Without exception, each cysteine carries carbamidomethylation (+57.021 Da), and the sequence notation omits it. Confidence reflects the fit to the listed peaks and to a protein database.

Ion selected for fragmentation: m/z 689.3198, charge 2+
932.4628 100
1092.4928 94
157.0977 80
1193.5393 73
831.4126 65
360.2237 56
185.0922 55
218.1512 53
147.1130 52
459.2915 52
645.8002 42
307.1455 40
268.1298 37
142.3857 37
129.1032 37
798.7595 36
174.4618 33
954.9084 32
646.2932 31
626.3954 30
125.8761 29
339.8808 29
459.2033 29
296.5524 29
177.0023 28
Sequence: SPTCTEQDVAAAK
Estimated probability: 99%
Modified residues: only the fixed ones; Molecular formula: C55H92N16O23S; Monoisotopic mass: 1376.6242 Da; Precursor error: +0.6 ppm; Matched intensity: 68%; Bonds covered: 9 of 12; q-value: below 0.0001; Protein match: Probable manganese-dependent inorganic pyrophosphatase (ppaC, A0ABM5M2X3); Protein positions: 155-167; Residues the ladder does not order: E6-D8
Marked peaks: y(9) = 932.4628; y(10) = 1092.4928; a(2) = 157.0977; y(11) = 1193.5393; y(8) = 831.4126; y(4) = 360.2237; b(2) = 185.0922; y(2) = 218.1512; y(1) = 147.1130; y(5) = 459.2915; y(12)(2+) = 645.8002; b(3)-H2O = 268.1298; y(1)-H2O = 129.1032

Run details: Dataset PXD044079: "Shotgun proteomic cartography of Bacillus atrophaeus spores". Sample source (organism): Bacillus atrophaeus ATCC 9372. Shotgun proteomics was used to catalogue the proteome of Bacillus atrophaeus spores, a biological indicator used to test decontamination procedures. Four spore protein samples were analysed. Experimental condition: strain: ATCC 9372; material: spores; extract: SDS-PAGE single band, trypsin digest. Protein cleavage by trypsin. MS used: Q Exactive HF.